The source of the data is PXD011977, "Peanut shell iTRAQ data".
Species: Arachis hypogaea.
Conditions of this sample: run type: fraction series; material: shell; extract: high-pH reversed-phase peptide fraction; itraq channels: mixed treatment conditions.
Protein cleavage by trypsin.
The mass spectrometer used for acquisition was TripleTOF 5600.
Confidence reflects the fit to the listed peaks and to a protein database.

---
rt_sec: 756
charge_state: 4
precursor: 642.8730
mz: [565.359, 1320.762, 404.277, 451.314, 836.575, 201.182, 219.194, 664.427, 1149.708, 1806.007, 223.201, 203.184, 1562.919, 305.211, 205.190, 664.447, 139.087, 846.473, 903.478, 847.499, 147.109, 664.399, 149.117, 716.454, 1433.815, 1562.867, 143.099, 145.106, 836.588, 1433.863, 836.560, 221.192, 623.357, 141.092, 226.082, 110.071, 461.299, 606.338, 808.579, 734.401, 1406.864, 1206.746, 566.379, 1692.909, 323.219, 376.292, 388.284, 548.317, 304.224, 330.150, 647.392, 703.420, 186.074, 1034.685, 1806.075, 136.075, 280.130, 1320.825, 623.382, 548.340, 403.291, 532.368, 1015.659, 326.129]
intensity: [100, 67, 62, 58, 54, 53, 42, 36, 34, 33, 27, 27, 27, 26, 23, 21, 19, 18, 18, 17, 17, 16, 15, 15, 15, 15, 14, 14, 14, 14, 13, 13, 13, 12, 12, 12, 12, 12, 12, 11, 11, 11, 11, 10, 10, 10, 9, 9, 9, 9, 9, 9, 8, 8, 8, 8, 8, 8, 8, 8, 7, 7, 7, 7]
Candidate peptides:
1. [+304.2054]-VK[+304.2054]PTN[+0.9840]GNLEENVVNK[+304.2054] (95%)
Modified residues: an iTRAQ 8-plex tag on the N-terminus, an iTRAQ 8-plex tag on K2, deamidation on N5 and an iTRAQ 8-plex tag on K15 | Chemical formula: C91[13C]21H190N29[15N]3O35 | Matched intensity: 44% | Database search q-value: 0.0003 | Source protein: J domain-containing protein (Ahy_A06g030759, A0A445CXA3) | Protein positions: 315-329 | Protein's organism: Arachis hypogaea | Order not fixed by the main ion series: P3-T4
Peak labels: 451.314 (y1), 565.359 (y2), 664.427 (y3), 404.277 (b1), 836.588 (b2), 1034.685 (b4), 1149.708 (b5), 1206.746 (b6), 1320.762 (b7), 1433.863 (b8), 1562.919 (b9), 846.473 (b10++), 1806.007 (b11), 548.340 (y2-NH3), 647.392 (y3-NH3), 376.292 (a1), 808.579 (a2), 305.211 (whole tag)